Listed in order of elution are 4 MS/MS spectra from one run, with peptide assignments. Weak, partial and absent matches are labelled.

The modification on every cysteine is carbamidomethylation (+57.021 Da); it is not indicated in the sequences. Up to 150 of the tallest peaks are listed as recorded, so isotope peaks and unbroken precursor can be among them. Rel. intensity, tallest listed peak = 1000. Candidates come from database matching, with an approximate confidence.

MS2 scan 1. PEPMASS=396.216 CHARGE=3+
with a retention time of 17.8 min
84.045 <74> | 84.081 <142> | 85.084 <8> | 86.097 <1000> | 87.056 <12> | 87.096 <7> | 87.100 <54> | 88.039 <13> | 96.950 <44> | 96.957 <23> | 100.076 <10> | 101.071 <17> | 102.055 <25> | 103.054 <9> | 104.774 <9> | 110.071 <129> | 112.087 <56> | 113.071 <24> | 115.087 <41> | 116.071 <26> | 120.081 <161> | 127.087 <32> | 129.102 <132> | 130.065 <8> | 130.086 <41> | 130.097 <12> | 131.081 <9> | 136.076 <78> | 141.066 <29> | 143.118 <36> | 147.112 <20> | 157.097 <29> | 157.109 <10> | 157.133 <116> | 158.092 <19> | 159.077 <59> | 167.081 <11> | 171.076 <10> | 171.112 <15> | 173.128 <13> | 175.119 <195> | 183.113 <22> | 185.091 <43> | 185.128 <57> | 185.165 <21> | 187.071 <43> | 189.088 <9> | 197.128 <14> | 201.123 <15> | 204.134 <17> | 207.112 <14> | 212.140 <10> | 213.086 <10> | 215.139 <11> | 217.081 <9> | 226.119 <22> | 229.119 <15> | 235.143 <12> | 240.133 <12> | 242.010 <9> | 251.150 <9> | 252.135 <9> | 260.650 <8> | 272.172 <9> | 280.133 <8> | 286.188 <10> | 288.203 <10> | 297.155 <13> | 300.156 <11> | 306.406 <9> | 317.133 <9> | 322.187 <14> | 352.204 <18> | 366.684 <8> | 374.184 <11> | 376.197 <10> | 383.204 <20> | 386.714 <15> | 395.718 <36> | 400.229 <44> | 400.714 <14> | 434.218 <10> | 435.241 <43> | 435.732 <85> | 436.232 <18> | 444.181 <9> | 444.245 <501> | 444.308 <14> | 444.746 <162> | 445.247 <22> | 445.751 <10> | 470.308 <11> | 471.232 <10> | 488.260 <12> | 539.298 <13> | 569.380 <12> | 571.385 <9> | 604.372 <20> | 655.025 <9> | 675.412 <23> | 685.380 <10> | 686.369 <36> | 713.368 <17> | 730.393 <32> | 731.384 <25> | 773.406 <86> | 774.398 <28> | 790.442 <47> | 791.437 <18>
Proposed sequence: LADPSFRPQR
Conf.: 85%
Competing matches: -
Marked peaks:
84.05 imm(Q-NH3)
86.10 imm(L/I)
87.10 imm(L/I) isotope
88.04 imm(D)
101.07 imm(Q)
112.09 imm(R-NH3)
120.08 imm(F)
157.10 int(PS-CO)
157.11 y1-H2O
157.13 a2
158.09 y1-NH3
159.08 int(AD-CO)
167.08 int(PS-H2O)
175.12 y1
185.09 int(PS)
185.13 b2
187.07 int(AD)
213.09 int(DP)
226.12 int(PQ)
300.16 b3
352.20 y5++
383.20 y3-NH3
386.71 y6-H2O++
400.23 y3
434.22 b8-NH3++
435.24 y7-H2O++
435.73 y7-NH3++
436.23 y7-NH3++ isotope
444.25 y7++
444.75 y7++ isotope
445.25 y7++ 2nd isotope
445.75 y7++ 3rd isotope
488.26 int(PSFR)
686.37 y5-NH3
713.37 int(PSFRPQ)
773.41 y6-NH3

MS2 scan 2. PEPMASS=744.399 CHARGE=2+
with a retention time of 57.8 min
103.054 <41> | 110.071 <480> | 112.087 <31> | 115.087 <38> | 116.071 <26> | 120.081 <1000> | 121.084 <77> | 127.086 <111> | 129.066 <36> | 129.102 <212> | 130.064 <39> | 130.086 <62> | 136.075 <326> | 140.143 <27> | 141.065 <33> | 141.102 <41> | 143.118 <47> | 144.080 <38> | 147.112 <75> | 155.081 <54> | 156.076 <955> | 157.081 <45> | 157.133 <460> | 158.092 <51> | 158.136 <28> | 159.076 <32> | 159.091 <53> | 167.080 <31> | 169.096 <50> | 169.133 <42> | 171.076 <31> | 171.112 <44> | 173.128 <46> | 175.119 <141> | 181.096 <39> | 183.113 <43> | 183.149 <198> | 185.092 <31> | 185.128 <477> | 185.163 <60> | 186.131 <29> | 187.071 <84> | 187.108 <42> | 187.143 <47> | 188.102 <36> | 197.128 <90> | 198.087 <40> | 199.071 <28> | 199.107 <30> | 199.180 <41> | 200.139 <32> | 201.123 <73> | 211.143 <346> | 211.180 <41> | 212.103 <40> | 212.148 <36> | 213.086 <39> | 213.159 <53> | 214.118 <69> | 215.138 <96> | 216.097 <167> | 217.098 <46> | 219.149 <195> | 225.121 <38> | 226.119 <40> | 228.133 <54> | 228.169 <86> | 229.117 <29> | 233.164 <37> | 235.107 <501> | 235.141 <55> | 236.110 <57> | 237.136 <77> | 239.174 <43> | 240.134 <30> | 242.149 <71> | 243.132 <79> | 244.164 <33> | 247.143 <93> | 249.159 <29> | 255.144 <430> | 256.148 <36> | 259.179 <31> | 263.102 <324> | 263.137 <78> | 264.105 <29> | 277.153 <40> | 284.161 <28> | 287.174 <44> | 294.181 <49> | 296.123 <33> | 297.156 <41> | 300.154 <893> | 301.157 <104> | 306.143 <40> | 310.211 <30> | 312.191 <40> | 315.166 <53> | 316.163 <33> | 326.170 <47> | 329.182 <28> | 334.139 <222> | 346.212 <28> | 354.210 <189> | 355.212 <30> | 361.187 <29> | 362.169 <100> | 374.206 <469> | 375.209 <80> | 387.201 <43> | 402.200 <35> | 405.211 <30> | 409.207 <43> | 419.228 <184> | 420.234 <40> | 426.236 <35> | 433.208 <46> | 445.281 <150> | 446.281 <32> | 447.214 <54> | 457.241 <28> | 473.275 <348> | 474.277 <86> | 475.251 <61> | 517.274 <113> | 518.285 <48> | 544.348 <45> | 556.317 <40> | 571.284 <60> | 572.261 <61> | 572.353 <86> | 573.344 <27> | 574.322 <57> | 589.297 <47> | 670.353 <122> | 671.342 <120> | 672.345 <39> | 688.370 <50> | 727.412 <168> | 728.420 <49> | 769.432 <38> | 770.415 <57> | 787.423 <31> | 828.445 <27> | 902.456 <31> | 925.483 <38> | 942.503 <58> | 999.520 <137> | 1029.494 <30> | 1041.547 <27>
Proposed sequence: LADFVNTPLYVVH
Conf.: 99%
Competing matches: -
Marked peaks:
110.07 imm(H)
120.08 imm(F)
121.08 imm(F) isotope
136.08 imm(Y)
156.08 y1
157.08 y1 isotope
157.13 a2
158.14 a2 isotope
159.08 int(AD-CO)
171.11 int(TP-CO)
181.10 int(TP-H2O)
183.15 int(PL-CO)
185.13 b2
186.13 b2 isotope
187.07 int(AD)
188.10 int(NT-CO)
198.09 int(NT-H2O)
199.11 int(TP)
211.14 int(PL)
212.15 int(PL) isotope
214.12 int(VN)
216.10 int(NT)
217.10 int(NT) isotope
219.15 int(FV-CO)
235.11 int(DF-CO)
236.11 int(DF-CO) isotope
237.14 y2-H2O
247.14 int(FV)
249.16 int(LY-CO)
255.14 y2
256.15 y2 isotope
263.10 int(DF)
263.14 int(YV)
264.11 int(DF) isotope
277.15 int(LY)
294.18 int(TPL-H2O)
297.16 int(VNT-H2O)
300.15 b3
301.16 b3 isotope
312.19 int(TPL)
315.17 int(VNT)
334.14 int(ADF)
354.21 y3
355.21 y3 isotope
361.19 int(FVN)
362.17 int(DFV)
374.21 int(PLY)
375.21 int(PLY) isotope
426.24 int(NTPL)
433.21 int(ADFV)
473.28 int(PLYV)
474.28 int(PLYV) isotope
475.25 int(TPLY)
517.27 y4
727.41 y6
728.42 y6 isotope
925.48 y8-NH3
942.50 y8

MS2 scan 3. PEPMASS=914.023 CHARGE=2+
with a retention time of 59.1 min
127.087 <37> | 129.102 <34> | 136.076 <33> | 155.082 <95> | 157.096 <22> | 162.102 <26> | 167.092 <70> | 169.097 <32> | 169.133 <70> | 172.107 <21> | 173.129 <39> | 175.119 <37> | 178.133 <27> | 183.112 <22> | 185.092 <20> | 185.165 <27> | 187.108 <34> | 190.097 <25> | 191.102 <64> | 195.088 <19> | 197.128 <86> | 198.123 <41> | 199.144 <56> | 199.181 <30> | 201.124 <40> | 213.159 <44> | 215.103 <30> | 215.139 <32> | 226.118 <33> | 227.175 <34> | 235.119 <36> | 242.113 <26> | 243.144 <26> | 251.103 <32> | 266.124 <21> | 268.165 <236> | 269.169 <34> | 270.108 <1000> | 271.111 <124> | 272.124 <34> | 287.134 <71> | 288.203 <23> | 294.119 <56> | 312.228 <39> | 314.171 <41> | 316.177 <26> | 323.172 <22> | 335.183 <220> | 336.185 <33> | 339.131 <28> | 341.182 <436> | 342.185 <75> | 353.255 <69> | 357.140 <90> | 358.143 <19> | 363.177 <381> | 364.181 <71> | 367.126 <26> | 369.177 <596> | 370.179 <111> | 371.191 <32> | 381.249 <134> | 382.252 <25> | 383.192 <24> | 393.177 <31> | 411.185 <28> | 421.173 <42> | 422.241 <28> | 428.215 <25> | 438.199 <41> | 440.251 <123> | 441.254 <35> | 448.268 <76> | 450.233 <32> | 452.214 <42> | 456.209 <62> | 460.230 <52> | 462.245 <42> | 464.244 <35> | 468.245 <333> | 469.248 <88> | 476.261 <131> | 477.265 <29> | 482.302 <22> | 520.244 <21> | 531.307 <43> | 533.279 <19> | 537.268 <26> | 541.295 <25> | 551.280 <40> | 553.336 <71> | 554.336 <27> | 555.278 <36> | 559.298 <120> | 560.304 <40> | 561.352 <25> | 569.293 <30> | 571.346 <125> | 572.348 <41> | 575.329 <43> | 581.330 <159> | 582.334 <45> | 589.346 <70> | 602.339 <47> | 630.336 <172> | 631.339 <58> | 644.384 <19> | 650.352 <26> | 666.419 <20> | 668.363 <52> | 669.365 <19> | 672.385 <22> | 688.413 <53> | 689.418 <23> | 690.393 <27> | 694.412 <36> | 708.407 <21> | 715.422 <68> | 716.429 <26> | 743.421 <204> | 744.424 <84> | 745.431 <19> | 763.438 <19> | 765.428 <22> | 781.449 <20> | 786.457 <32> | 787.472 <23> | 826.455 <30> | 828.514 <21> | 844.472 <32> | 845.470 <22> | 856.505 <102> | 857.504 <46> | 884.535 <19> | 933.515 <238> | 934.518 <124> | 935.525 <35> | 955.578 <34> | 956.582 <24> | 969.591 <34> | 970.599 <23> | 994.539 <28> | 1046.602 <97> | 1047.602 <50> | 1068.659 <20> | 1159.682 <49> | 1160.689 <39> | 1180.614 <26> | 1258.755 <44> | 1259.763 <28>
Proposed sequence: LSPGDVVIIPAGHPVAITA
Conf.: 90%
Competing matches: -
Marked peaks:
173.13 a2
183.11 b2-H2O
191.10 y2
201.12 b2
452.21 b5-H2O
541.30 a6
551.28 b6-H2O
553.34 y6-H2O
554.34 y6-H2O isotope
569.29 b6
571.35 y6
572.35 y6 isotope
650.35 b7-H2O
668.36 b7
669.37 b7 isotope
690.39 y7-H2O
708.41 y7
763.44 b8-H2O
765.43 y8
781.45 b8
933.52 y10
934.52 y10 isotope
935.53 y10 2nd isotope
1046.60 y11
1047.60 y11 isotope
1159.68 y12
1160.69 y12 isotope
1258.76 y13
1259.76 y13 isotope

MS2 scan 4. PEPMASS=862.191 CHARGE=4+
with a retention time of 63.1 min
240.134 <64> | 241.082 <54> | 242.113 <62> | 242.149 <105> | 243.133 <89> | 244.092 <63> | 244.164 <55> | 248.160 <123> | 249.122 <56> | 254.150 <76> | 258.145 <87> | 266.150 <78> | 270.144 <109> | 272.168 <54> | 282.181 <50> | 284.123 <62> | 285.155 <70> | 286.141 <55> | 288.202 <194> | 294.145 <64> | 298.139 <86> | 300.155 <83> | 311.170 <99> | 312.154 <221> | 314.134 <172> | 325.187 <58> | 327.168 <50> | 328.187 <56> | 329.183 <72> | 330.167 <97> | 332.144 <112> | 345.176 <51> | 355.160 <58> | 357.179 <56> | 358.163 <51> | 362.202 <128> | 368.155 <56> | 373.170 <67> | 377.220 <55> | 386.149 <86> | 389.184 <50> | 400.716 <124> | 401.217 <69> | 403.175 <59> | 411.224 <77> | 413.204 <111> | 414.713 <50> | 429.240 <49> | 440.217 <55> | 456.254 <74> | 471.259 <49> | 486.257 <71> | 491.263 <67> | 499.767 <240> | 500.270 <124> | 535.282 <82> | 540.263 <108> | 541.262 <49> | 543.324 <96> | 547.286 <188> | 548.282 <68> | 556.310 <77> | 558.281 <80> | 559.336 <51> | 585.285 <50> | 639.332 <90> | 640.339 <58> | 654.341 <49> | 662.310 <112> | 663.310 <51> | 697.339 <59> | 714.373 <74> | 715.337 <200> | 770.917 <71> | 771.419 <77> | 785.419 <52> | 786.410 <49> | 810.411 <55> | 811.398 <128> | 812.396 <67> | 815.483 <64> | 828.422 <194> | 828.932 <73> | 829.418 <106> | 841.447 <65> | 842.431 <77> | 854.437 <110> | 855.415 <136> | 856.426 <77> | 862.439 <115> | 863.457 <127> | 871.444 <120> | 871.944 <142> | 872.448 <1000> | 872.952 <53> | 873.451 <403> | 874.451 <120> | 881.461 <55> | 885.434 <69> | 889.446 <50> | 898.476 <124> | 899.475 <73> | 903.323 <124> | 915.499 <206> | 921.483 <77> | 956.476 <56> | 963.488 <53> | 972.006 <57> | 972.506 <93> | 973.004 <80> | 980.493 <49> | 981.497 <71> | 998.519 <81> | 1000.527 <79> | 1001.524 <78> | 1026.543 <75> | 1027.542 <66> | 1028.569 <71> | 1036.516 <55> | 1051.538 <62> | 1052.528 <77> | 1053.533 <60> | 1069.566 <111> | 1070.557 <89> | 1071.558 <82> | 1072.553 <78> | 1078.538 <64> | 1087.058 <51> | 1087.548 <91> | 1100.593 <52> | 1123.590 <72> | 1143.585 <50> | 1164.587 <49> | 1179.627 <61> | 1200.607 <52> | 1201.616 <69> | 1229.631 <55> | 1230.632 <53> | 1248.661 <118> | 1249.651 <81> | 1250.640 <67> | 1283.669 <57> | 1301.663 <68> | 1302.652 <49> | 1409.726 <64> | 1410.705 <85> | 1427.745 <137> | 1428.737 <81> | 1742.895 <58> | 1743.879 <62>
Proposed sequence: VQGK(+100.02)GSDILGAVTETVSDIGSSMIKPIDNANTK
Conf.: 25%
Competing matches: -
Marked peaks:
240.13 int(IGS-H2O)
242.15 int(LGA)
248.16 y2
258.15 int(IGS)
285.16 b3
286.14 int(DIG)
312.15 int(VTE-H2O)
314.13 int(TET-H2O)
329.18 int(GAVT)
330.17 int(VTE)
332.14 int(TET)
345.18 y3-NH3
355.16 int(K(+100.02)GS-H2O)
362.20 y3
373.17 int(K(+100.02)GS)
440.22 int(PIDN)
499.77 b9++
500.27 b9++ isotope
547.29 y5
662.31 y6
663.31 y6 isotope
786.41 y15-NH3++
828.42 b16++
854.44 y25+++
855.42 y8-NH3
856.43 y8-NH3 isotope
871.94 b17++
872.45 y8
873.45 y8 isotope
874.45 y8 2nd isotope
885.43 b8
980.49 b9-H2O
981.50 b9-NH3
998.52 b9
1000.53 y9
1001.52 y9 isotope
1051.54 y20-H2O++
1742.90 b17

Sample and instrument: Cleaved with trypsin. Tandem mass spectra were obtained by HCD.